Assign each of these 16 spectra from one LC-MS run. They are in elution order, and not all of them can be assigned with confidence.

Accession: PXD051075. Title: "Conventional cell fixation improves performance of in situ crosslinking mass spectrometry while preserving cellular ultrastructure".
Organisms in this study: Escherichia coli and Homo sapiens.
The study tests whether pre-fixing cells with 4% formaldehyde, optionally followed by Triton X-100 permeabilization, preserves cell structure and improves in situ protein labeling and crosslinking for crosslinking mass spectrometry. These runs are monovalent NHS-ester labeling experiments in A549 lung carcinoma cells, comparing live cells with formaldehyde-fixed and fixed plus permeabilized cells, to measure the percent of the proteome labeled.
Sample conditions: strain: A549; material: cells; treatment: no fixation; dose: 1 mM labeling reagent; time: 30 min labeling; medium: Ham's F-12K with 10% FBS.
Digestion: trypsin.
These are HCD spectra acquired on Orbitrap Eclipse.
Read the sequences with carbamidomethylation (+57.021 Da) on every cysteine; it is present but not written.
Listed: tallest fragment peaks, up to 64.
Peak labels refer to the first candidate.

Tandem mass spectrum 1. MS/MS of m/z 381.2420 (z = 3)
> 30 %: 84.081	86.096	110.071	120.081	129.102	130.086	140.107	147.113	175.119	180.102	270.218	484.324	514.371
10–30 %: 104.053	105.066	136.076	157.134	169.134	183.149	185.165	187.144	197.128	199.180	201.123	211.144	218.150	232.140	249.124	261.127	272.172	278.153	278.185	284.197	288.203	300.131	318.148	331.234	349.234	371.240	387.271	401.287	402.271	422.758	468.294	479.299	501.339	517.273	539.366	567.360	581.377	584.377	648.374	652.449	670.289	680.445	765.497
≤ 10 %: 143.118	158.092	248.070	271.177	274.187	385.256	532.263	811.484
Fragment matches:
immonium K-NH3: 84.08
y1-H2O: 129.10
y1: 147.11
immonium L/I: 86.10
y1-NH3: 130.09
a2: 270.22
y2: 278.15
y7 2+: 422.76
immonium M: 104.05
internal-LTR: 371.24
y2-NH3: 261.13
y8 2+: 479.30
internal-LTRP: 468.29
b6: 765.50
a1: 157.13
b4 2+: 278.19
Best candidate: K(+56.03)LTRPLVMK [fairly confident, 90%]
Modifications: propionylation on K1 | Organism: Homo sapiens | Observed mass: 1140.704 Da

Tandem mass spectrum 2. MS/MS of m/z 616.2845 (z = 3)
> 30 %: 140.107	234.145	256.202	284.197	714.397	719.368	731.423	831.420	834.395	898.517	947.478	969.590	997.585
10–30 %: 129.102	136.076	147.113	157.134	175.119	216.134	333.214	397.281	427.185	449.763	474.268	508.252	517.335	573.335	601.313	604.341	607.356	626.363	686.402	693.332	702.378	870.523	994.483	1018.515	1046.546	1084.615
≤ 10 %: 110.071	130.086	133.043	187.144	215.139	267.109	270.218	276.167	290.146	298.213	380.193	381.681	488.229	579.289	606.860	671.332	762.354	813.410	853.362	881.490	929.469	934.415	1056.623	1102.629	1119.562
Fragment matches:
y6: 831.42
y5: 702.38
immonium Y: 136.08
y1: 175.12
y4: 573.34
y3: 474.27
y7: 994.48
b4: 508.25
b7 2+: 427.19
b6: 693.33
b7: 853.36
immonium H: 110.07
b5: 579.29
y6-H2O: 813.41
b2: 267.11
y2: 290.15
b3: 380.19
immonium C(cam): 133.04
Best candidate: HELQANCYEEVK(+56.03)DR [fairly confident, 90%]
Modifications: propionylation on K12 | Organism: Homo sapiens | Observed mass: 1845.832 Da

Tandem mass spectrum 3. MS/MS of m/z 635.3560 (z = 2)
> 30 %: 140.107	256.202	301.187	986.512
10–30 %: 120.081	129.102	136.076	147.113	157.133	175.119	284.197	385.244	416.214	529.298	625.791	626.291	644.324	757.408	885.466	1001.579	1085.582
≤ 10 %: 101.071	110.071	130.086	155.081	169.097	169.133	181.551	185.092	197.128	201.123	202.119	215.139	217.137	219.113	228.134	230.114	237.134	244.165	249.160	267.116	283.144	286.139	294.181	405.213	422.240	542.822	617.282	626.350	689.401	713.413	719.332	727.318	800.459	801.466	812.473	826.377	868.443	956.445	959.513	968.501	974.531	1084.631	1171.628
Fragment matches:
a2: 256.20
y9: 986.51
y3: 301.19
b2: 284.20
a1: 157.13
y7: 757.41
y1-H2O: 129.10
y6: 644.32
y1: 147.11
b3: 385.24
y8: 885.47
y10: 1085.58
y5: 529.30
y4: 416.21
internal-TQ: 230.11
y2: 244.17
y1-NH3: 130.09
y9-H2O: 968.50
y8-NH3: 868.44
immonium Q: 101.07
internal-VT: 201.12
parent-H2O 2+: 626.35
internal-LDG: 286.14
internal-GP: 155.08
internal-TQ-CO: 202.12
Best candidate: K(+56.03)VTQLDLDGPK [fairly confident, 90%]
Modifications: propionylation on K1 | Organism: Homo sapiens | Observed mass: 1268.697 Da

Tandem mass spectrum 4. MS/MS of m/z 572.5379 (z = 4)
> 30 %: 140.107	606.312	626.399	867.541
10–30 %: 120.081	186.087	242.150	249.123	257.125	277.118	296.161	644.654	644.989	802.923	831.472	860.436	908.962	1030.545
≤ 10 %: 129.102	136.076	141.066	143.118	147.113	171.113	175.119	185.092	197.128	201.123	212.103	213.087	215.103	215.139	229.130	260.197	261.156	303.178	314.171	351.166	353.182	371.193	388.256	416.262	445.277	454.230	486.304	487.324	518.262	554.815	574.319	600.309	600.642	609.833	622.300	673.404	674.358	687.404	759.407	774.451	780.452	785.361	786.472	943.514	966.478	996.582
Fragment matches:
y17 3+: 606.31
b3: 186.09
y17 2+: 908.96
y15 2+: 802.92
y16 2+: 860.44
y18 3+ 13C: 644.99
b4: 257.13
y18 3+: 644.65
internal-AAV: 242.15
y14 2+: 759.41
y1-H2O: 129.10
y6: 687.40
a4: 229.13
y1: 147.11
internal-EK(+56.03)G-H2O: 353.18
y11 2+: 609.83
internal-EK(+56.03)G: 371.19
y3: 261.16
y7: 786.47
y18 2+: 966.48
y12 2+: 674.36
y4: 445.28
y5: 574.32
Best candidate: GGAAVDPDSGLEHSAHVLEK(+56.03)GGK [fairly confident, 90%]
Modifications: propionylation on K20 | Organism: Homo sapiens | Observed mass: 2286.122 Da

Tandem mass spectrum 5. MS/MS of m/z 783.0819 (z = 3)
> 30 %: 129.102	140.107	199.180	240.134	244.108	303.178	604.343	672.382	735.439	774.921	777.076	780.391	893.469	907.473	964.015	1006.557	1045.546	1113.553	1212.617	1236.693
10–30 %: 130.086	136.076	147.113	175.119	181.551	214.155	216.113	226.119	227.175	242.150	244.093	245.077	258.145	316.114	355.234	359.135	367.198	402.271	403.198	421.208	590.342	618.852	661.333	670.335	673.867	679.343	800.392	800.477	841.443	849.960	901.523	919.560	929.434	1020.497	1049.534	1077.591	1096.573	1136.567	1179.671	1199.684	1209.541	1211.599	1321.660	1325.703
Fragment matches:
y5: 672.38
b2-H2O: 240.13
y14 2+: 907.47
y16 2+: 1045.55
parent-H2O 3+: 777.08
y15 2+: 964.02
b3: 421.21
y7: 901.52
immonium Y: 136.08
y13 2+: 849.96
y1: 175.12
b2: 258.15
y9: 1199.68
b3-H2O: 403.20
y6: 800.48
y13-NH3 2+: 841.44
Best candidate: EKYIDQEELNK(+56.03)TKPIWTR [fairly confident, 85%]
Modifications: propionylation on K11 | Observed mass: 2346.224 Da

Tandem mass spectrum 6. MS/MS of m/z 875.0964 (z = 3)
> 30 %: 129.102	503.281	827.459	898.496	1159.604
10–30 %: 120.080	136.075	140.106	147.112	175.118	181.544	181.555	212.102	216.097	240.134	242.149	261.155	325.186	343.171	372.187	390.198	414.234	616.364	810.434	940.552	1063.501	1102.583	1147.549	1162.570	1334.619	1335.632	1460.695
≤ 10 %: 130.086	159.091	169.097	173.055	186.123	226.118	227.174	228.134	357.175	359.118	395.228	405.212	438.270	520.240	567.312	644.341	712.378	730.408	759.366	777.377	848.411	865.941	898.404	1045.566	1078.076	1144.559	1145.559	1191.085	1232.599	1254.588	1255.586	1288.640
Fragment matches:
y7: 827.46
y8: 898.50
y11: 1159.60
y1-H2O: 129.10
y4: 503.28
immonium F: 120.08
internal-PNI: 325.19
internal-PN: 212.10
y7 2+: 414.23
b9: 1063.50
b2-H2O: 240.13
y10: 1102.58
y2: 261.16
y14: 1460.70
immonium Y: 136.08
y3: 390.20
internal-GK(+56.03): 242.15
y1: 147.11
y5: 616.36
b12 13C: 1335.63
y3-H2O: 372.19
b12: 1334.62
b10: 1162.57
y7-NH3: 810.43
internal-TN: 216.10
y6: 730.41
internal-YGK(+56.03): 405.21
b7: 848.41
b10-H2O 13C: 1145.56
internal-PNILE: 567.31
y9: 1045.57
b6: 777.38
b6-H2O: 759.37
internal-NI: 228.13
y1-NH3: 130.09
internal-GD: 173.06
y12: 1288.64
internal-PNIL: 438.27
b10-H2O: 1144.56
internal-YGK(+56.03)D: 520.24
b5-H2O: 644.34
internal-GDEG: 359.12
b17 2+: 898.40
internal-AP: 169.10
internal-GK(+56.03)D: 357.18
internal-IL: 227.17
Best candidate: EKYGK(+56.03)DATNVGDEGGFAPNILENK picked at isotope +1 [leaning, 75%]
Observed mass: 2622.267 Da (M+1 peak)

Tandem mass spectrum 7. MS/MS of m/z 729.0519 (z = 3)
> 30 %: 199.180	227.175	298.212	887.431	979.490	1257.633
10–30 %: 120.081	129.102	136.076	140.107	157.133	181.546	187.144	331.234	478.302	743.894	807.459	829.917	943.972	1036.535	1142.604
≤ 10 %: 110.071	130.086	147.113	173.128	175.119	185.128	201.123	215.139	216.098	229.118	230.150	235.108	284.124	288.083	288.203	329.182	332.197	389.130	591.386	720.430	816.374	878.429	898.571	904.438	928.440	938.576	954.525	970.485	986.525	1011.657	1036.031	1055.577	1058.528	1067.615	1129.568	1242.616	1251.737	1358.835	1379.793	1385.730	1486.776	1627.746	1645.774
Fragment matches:
a2: 199.18
y17 2+: 979.49
b2: 227.18
y15 2+: 887.43
b3: 298.21
y10: 1257.63
y2: 331.23
y16 2+: 943.97
y1-H2O: 129.10
y3: 478.30
immonium F: 120.08
y14 2+: 829.92
internal-IA-CO: 157.13
y9: 1142.60
y6: 807.46
y18 2+ 13C: 1036.54
y12 2+: 743.89
internal-IA: 185.13
y1: 147.11
y4: 591.39
y18 2+: 1036.03
internal-DGDT: 389.13
y17-H2O 2+: 970.49
y8: 1055.58
internal-FK(+56.03): 332.20
y15-H2O 2+: 878.43
internal-LD-CO: 201.12
internal-TK: 230.15
internal-DGD: 288.08
internal-FS: 235.11
y7: 954.53
y12: 1486.78
y11: 1385.73
b11: 1129.57
y1-NH3: 130.09
internal-LD: 229.12
y5: 720.43
Best candidate: IIALDGDTKN(+0.98)STFSEIFK(+56.03)K picked at isotope +1 [fairly confident, 90%]
Modifications: deamidation on N10 and propionylation on K18 | Organism: Homo sapiens | Observed mass: 2184.134 Da (M+1 peak)

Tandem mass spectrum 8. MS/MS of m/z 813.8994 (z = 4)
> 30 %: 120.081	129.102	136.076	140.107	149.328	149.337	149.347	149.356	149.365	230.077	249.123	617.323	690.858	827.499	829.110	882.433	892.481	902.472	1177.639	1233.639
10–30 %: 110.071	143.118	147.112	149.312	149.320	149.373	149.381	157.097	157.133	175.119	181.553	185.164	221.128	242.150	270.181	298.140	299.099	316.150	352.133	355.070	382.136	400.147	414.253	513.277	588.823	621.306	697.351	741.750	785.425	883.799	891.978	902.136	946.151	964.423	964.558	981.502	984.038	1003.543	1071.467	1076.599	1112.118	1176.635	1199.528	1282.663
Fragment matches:
y7: 827.50
b2: 230.08
immonium Y: 136.08
y15 2+ 13C: 892.48
y1: 175.12
b4-H2O: 400.15
immonium H: 110.07
y10: 1176.64
internal-MGY: 352.13
b3-H2O: 299.10
y8: 964.56
y22 3+: 902.14
y10 2+: 588.82
y7 2+: 414.25
y15 2+: 891.98
y16 2+: 984.04
Best candidate: DNSTMGYMMAK(+56.03)K(+56.03)HLEINPDHPIVETLR [doubtful, 35%]
Observed mass: 3251.568 Da

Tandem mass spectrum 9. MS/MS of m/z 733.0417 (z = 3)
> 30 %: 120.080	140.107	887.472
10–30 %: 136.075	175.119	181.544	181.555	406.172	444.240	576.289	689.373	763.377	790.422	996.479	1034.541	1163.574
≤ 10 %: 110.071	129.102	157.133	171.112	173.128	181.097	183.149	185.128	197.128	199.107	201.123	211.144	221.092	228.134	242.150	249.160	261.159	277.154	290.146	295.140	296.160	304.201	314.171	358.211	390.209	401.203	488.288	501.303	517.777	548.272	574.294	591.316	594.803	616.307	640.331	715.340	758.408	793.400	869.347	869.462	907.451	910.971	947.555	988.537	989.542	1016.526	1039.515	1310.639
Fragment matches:
y8: 887.47
immonium F: 120.08
y5: 576.29
immonium Y: 136.08
y6: 689.37
y9: 1034.54
y7: 790.42
y8 2+: 444.24
y1: 175.12
b4: 406.17
b7: 763.38
b10: 1163.57
b2: 221.09
y8-H2O: 869.46
internal-SEK(+56.03): 401.20
y4: 390.21
internal-PL: 211.14
internal-PL-CO: 183.15
internal-PT-CO: 171.11
internal-PLFSEK(+56.03): 758.41
b6: 616.31
internal-PT-H2O: 181.10
y9-H2O: 1016.53
internal-EK(+56.03): 314.17
y9 2+: 517.78
internal-FSEK(+56.03): 548.27
internal-PT: 199.11
internal-EK(+56.03)-H2O: 296.16
internal-PLF: 358.21
internal-LF: 261.16
b11: 1310.64
Best candidate: YGGQPLFSEK(+56.03)FPTLWSGAR [fairly confident, 90%]
Modifications: propionylation on K10 | Organism: Homo sapiens | Observed mass: 2196.103 Da

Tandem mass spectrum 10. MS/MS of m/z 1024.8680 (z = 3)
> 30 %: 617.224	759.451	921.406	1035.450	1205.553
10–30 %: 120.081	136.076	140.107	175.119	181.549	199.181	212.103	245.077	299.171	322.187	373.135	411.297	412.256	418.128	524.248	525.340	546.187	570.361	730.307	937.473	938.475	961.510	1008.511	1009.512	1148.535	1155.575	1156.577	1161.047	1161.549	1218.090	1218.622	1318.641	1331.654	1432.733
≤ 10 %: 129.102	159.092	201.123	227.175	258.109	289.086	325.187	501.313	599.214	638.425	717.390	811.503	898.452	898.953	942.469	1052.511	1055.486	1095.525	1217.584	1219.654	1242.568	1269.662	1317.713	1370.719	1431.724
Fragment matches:
y6: 759.45
y21 2+ 13C: 1161.55
y1: 175.12
y22 2+ 13C: 1218.09
y13: 1432.73
internal-LK(+56.03)N: 412.26
immonium F: 120.08
b3: 411.30
y21 2+: 1161.05
y8: 961.51
a2: 199.18
immonium Y: 136.08
b4: 525.34
y22 2+: 1217.58
y16 2+ 13C: 898.95
b5: 638.43
y20 2+: 1095.53
y16 2+: 898.45
b2: 227.18
y12: 1317.71
Best candidate: ILK(+56.03)NLIMSGYSPEHDVSGISDPFLQVR picked at isotope +1 [tentative, 40%]
Observed mass: 3071.582 Da (M+1 peak)

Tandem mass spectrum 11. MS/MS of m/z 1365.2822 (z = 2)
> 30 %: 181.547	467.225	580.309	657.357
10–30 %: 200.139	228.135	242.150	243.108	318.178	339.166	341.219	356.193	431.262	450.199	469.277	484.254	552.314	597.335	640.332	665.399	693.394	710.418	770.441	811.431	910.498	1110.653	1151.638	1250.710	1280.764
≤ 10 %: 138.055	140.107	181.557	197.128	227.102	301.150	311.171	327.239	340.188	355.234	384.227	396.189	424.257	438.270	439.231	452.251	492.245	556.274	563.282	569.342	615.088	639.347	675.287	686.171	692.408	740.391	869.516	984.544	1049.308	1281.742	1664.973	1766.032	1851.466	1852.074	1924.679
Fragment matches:
y6: 657.36
b6-NH3: 580.31
b5-NH3: 467.23
b6: 597.34
internal-LQN: 356.19
y7: 770.44
y10: 1110.65
b3: 242.15
b7: 710.42
internal-LQNI: 469.28
b7-NH3: 693.39
y4: 431.26
internal-NII: 341.22
y3: 318.18
y6-NH3: 640.33
b5: 484.25
internal-QN: 243.11
internal-NI: 228.14
internal-NI-CO: 200.14
y12: 1280.76
y8: 869.52
internal-NIIP: 438.27
a6: 569.34
y6-H2O: 639.35
internal-IPE: 340.19
internal-K(+56.03)AV: 355.23
b7-H2O: 692.41
y18: 1852.07
y3-NH3: 301.15
internal-PE: 227.10
internal-GAAK(+56.03): 384.23
Best candidate: GALQNIIPASTGAAK(+56.03)AVGK(+56.03)VIPELNGK [tentative, 40%]
Observed mass: 2728.550 Da

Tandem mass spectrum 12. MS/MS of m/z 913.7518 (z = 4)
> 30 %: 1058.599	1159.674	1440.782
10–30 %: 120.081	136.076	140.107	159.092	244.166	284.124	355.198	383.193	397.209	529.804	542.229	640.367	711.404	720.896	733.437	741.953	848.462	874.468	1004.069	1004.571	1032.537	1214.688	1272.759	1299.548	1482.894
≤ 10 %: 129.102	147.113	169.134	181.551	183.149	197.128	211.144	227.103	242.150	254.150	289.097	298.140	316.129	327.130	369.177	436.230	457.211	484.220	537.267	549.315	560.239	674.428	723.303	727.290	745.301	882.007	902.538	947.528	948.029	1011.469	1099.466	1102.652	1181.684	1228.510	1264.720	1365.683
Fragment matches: none made
Best candidate: unknown
Observed mass: 3650.978 Da

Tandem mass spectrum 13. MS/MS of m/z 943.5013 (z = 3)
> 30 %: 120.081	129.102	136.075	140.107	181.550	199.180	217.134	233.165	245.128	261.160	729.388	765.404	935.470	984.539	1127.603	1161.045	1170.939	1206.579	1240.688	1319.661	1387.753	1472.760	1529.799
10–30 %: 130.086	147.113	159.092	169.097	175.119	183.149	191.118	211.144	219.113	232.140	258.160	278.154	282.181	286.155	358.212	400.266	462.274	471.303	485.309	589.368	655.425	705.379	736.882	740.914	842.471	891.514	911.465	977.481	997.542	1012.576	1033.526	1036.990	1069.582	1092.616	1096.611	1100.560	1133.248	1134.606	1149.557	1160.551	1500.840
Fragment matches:
immonium F: 120.08
y10: 1127.60
y12: 1387.75
y11: 1240.69
a2: 191.12
b2: 219.11
y4: 471.30
y1: 175.12
y6: 655.43
y3: 400.27
internal-PAI: 282.18
y9: 1012.58
y16 2+: 891.51
y13: 1500.84
Best candidate: AFEEAEK(+56.03)NAPAIIFIDELDAIAPKR picked at isotope +1 [tentative, 40%]
Observed mass: 2827.482 Da (M+1 peak)

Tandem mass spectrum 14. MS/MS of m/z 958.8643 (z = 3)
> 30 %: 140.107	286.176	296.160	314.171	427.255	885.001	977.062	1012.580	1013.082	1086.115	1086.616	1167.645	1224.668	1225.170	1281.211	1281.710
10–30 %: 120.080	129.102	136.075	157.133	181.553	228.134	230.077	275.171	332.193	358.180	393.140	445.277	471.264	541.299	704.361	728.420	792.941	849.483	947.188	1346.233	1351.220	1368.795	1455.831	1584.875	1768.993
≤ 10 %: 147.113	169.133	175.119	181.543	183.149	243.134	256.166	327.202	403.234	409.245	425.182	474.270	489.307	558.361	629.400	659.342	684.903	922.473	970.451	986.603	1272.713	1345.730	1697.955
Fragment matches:
y20 2+ 13C: 1086.62
y23 2+ 13C: 1281.71
b2: 314.17
y22 2+ 13C: 1225.17
y20 2+: 1086.12
y19 2+ 13C: 1013.08
a2: 286.18
y23 2+: 1281.21
y17 2+: 885.00
y19 2+: 1012.58
y22 2+: 1224.67
b3: 427.26
y21 2+: 1167.65
y18 2+: 977.06
b2-H2O: 296.16
y4: 332.19
y5: 445.28
y14 2+: 728.42
y24 2+ 13C: 1346.23
b5: 704.36
a1: 157.13
b4: 541.30
y13: 1368.80
y14: 1455.83
y16 2+: 849.48
y15 2+: 792.94
immonium Y: 136.08
y1-H2O: 129.10
y15: 1584.88
immonium F: 120.08
y3: 275.17
internal-LN: 228.13
y17: 1768.99
y16: 1697.96
y24 2+: 1345.73
y1: 147.11
y6: 558.36
internal-AK(+56.03): 256.17
internal-FAK(+56.03)A: 474.27
internal-FAK(+56.03): 403.23
b7: 922.47
y7: 629.40
b3-H2O: 409.25
internal-NYF: 425.18
internal-EL: 243.13
y10: 986.60
internal-AK(+56.03)A: 327.20
y13 2+: 684.90
Best candidate: K(+56.03)ELNYFAK(+56.03)ALESPERPFLAILGGAK [fairly confident, 90%]
Modifications: propionylation on K1 and propionylation on K8 | Organism: Homo sapiens | Observed mass: 2873.571 Da

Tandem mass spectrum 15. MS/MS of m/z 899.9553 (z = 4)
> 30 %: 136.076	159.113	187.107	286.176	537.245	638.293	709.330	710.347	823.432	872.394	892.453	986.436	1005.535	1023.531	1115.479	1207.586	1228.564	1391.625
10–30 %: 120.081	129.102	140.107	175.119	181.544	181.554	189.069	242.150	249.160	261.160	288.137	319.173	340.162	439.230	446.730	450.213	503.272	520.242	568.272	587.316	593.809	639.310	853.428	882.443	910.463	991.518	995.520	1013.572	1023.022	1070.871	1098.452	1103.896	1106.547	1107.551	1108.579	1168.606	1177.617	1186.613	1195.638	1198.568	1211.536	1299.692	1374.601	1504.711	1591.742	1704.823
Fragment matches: none made
Best candidate: unidentified
Observed mass: 3595.792 Da

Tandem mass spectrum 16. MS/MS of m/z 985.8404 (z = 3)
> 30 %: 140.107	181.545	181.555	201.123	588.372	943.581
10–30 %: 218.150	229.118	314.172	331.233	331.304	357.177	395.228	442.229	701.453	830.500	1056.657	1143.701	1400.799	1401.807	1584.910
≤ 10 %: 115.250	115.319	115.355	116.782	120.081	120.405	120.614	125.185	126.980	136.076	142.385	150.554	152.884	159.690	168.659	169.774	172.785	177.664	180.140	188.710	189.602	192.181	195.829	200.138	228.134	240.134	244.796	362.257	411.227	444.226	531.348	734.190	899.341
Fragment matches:
y9: 943.58
a2: 201.12
y6: 588.37
y8: 830.50
y7: 701.45
y11: 1143.70
y13 13C: 1401.81
b2: 229.12
y14: 1584.91
y13: 1400.80
y2: 218.15
b3: 357.18
y3: 331.23
y10: 1056.66
internal-K(+56.03)EQ: 442.23
y5: 531.35
y2-H2O: 200.14
Best candidate: DIQEN(+0.98)DEEAVQVK(+56.03)EQSILELGSLLAK [leaning, 70%] or DIQENDEEAVQ(+0.98)VK(+56.03)EQSILELGSLLAK [doubtful, 15%]
Organism: Homo sapiens | Observed mass: 2954.499 Da